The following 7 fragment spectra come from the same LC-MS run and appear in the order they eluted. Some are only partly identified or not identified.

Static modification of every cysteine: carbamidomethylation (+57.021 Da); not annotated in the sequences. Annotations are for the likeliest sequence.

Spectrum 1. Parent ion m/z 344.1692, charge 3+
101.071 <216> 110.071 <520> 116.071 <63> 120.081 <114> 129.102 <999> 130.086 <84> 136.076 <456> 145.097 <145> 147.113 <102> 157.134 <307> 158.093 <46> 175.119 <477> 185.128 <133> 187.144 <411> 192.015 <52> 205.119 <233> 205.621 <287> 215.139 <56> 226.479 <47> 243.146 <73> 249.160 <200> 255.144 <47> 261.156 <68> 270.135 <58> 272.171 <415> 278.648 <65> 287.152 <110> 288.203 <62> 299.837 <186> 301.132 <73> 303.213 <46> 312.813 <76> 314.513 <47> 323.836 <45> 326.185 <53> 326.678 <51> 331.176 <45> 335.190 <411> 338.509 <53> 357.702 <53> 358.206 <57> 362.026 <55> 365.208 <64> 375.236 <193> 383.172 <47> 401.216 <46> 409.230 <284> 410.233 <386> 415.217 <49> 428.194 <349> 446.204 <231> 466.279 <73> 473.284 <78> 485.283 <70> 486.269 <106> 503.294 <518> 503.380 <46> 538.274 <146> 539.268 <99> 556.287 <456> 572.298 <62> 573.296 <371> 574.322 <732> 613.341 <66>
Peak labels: 120.081 [imm F] | 136.076 [imm Y] | 158.093 [y1-NH3] | 175.119 [y1] | 303.213 [y2] | 357.702 [y5^2+] | 401.216 [y6^2+] | 466.279 [y3] | 613.341 [y4]
Possible peptides:
1) NDSTFYKR (0.90)

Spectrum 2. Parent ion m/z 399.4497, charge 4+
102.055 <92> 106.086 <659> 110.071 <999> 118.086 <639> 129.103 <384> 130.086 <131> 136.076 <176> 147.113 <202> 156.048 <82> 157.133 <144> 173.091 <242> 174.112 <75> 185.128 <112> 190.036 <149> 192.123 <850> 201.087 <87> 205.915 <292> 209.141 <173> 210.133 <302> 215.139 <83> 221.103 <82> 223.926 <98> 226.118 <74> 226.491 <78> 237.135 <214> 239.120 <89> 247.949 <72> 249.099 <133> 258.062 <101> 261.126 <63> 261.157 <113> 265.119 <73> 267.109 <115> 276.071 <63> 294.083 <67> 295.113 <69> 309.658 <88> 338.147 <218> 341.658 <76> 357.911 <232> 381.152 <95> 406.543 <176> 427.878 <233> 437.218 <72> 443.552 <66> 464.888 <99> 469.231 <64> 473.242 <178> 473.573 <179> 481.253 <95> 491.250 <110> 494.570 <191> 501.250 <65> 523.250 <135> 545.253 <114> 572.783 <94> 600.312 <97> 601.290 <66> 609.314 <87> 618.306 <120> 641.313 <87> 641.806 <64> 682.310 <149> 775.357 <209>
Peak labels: 102.055 [imm E] | 110.071 [imm H] | 129.103 [y1-H2O] | 130.086 [y1-NH3] | 136.076 [imm Y] | 147.113 [y1] | 157.133 [a2] | 185.128 [b2] | 226.118 [b4^2+] | 261.157 [y2] | 309.658 [y5-CH4SO^2+] | 338.147 [internal AEH] | 341.658 [y5^2+] | 427.878 [y10^3+] | 437.218 [internal AEHV] | 481.253 [y4-CH4SO] | 491.250 [y8-CH4SO^2+] | 494.570 [y12^3+] | 501.250 [internal HVTY] | 523.250 [y8^2+] | 545.253 [y4] | 572.783 [y9^2+] | 609.314 [y10-CH4SO^2+] | 641.313 [y10^2+] | 682.310 [y5]
Possible peptides:
1) LAEHVTYVHM(+15.99)HNK (0.98)

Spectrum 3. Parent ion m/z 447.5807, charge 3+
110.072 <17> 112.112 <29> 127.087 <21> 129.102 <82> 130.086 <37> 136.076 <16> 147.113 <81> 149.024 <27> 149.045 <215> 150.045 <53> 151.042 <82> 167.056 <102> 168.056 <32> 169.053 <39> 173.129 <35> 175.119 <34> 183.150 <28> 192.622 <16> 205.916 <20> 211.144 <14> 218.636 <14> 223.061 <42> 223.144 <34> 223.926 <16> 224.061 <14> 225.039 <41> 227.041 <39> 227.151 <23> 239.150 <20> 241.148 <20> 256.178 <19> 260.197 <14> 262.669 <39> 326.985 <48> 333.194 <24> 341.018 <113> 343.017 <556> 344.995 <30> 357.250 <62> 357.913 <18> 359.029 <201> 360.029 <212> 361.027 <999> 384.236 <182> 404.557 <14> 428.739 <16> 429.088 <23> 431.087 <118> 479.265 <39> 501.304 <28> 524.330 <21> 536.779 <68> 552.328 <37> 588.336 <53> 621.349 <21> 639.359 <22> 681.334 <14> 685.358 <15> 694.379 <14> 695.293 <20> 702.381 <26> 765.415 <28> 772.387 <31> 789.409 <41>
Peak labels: 129.102 [y1-H2O] | 130.086 [y1-NH3] | 147.113 [y1] | 192.622 [b3^2+] | 239.150 [b2-NH3] | 241.148 [b4^2+] | 256.178 [b2] | 260.197 [y2] | 357.250 [y3] | 384.236 [b3] | 501.304 [y5] | 524.330 [a5] | 552.328 [b5] | 588.336 [y6] | 621.349 [b6-H2O] | 639.359 [b6] | 685.358 [y7-NH3] | 702.381 [y7] | 772.387 [y8-NH3] | 789.409 [y8]
Possible peptides:
1) VRQPASNSGSPIK (0.99)

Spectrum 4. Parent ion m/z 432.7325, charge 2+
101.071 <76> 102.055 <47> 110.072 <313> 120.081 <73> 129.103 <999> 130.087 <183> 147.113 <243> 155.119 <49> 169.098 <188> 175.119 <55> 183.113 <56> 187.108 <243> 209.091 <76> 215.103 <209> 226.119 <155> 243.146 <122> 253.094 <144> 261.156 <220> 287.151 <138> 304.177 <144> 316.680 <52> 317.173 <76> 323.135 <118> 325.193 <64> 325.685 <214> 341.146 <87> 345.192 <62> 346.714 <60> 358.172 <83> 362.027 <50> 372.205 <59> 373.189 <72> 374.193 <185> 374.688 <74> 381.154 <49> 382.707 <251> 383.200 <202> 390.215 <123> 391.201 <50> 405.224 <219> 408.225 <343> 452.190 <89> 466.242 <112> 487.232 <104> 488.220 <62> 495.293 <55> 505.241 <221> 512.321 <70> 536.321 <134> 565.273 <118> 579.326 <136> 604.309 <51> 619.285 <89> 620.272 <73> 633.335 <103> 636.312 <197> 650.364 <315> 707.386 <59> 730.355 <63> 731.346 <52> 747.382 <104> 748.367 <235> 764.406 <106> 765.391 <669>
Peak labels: 120.081 [imm F] | 129.103 [y1-H2O] | 130.087 [y1-NH3] | 147.113 [y1] | 187.108 [a2] | 215.103 [b2] | 243.146 [y2-H2O] | 261.156 [y2] | 317.173 [y5-NH3^2+] | 325.685 [y5^2+] | 390.215 [y3-H2O] | 391.201 [y3-NH3] | 408.225 [y3] | 536.321 [y4] | 604.309 [b5] | 633.335 [y5-NH3] | 650.364 [y5]
Possible peptides:
1) DVNKFNK (0.70)
2) DNVKFNK (0.05)
3) something else (0.25)

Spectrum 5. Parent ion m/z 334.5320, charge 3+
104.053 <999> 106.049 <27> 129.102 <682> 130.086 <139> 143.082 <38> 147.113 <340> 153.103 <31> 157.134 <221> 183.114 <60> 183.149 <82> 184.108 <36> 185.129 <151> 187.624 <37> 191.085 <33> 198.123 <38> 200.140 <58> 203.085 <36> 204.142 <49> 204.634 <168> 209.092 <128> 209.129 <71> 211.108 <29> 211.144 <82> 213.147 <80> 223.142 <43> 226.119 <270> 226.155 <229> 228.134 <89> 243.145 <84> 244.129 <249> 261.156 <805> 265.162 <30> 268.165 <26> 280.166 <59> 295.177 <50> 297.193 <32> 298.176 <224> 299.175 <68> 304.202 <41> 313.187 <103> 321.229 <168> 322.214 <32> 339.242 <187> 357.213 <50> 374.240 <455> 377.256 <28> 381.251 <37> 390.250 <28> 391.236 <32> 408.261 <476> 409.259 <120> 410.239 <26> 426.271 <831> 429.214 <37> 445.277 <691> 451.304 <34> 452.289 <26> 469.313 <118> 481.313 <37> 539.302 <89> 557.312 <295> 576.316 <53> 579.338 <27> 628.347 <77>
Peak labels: 104.053 [imm M] | 129.102 [y1-H2O] | 130.086 [y1-NH3] | 147.113 [y1] | 157.134 [internal AL-CO] | 183.149 [internal PL-CO] | 185.129 [internal AL] | 187.624 [y3^2+] | 200.140 [internal LN-CO] | 203.085 [internal MA] | 204.634 [b4-H2O^2+] | 209.129 [b2-NH3] | 211.144 [internal PL] | 223.142 [y4^2+] | 226.155 [b2] | 228.134 [internal LN] | 243.145 [y2-H2O] | 244.129 [y2-NH3] | 261.156 [y2] | 280.166 [internal PLS-H2O] | 298.176 [internal PLS] | 321.229 [b3-H2O] | 322.214 [b3-NH3] | 339.242 [b3] | 357.213 [y3-NH3] | 374.240 [y3] | 408.261 [b4-H2O] | 426.271 [b4] | 429.214 [internal PLSM] | 445.277 [y4] | 539.302 [b5-H2O] | 557.312 [b5] | 576.316 [y5] | 628.347 [b6]
Possible peptides:
1) KPLSMALNK (0.99)

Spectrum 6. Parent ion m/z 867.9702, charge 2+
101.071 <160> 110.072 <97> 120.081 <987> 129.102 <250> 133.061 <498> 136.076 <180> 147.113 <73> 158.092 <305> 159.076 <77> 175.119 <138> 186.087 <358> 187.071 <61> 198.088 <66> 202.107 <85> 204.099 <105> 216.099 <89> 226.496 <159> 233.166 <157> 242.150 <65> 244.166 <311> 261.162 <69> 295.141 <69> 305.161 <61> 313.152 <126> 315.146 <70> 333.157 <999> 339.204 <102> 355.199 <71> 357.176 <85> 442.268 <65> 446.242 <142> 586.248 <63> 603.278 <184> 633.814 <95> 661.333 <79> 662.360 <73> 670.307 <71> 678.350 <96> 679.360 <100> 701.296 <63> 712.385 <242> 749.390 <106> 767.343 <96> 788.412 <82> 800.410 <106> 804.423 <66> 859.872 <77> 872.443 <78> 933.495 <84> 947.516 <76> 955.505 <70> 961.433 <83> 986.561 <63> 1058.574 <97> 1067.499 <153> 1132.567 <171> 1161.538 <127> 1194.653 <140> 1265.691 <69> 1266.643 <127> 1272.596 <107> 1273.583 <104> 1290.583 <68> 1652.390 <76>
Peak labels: 101.071 [a2] | 110.072 [imm H] | 129.102 [y1-H2O] | 147.113 [y1] | 244.166 [y2] | 355.199 [y3-H2O] | 357.176 [b4] | 678.350 [b7] | 749.390 [b8] | 788.412 [y7] | 947.516 [b10] | 986.561 [y9] | 1194.653 [y11] | 1265.691 [y12]
Possible peptides:
1) GAVELAHAVVDATKEPK (0.99)

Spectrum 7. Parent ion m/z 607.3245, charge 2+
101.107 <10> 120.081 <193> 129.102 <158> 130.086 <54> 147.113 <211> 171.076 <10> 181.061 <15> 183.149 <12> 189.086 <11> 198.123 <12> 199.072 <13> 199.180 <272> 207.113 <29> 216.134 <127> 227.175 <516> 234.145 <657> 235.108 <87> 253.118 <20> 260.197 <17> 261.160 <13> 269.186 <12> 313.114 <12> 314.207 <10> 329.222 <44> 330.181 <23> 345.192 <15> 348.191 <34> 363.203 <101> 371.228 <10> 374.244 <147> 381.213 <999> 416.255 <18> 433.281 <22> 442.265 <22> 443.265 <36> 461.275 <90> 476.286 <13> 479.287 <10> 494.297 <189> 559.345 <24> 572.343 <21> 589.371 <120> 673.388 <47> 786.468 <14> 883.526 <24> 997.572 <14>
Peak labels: 101.107 [imm K] | 129.102 [y1-H2O] | 130.086 [y1-NH3] | 147.113 [y1] | 189.086 [a2] | 199.072 [b2-H2O] | 260.197 [y2] | 313.114 [b4-H2O] | 371.228 [y3-H2O] | 442.265 [y8^2+] | 559.345 [y5] | 673.388 [y6] | 786.468 [y7] | 883.526 [y8] | 997.572 [y10]
Possible peptides:
1) ESGGPLNGIEIK (0.90)

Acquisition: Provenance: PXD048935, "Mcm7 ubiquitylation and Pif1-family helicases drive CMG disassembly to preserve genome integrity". Taxonomy: Saccharomyces cerevisiae. The study asks which proteins partner with the F-box protein Dia2 of the SCF-Dia2 ubiquitin ligase in budding yeast, and which partners depend on the Dia2 TPR domain. Protein A-tagged Dia2 or Dia2∆TPR was immunoprecipitated from S-phase cell extracts. Controls were TAP tag alone and TAP-tagged Sld5 of the CMG helicase. enzyme=trypsin. Acquisition instrument: Orbitrap Exploris 480.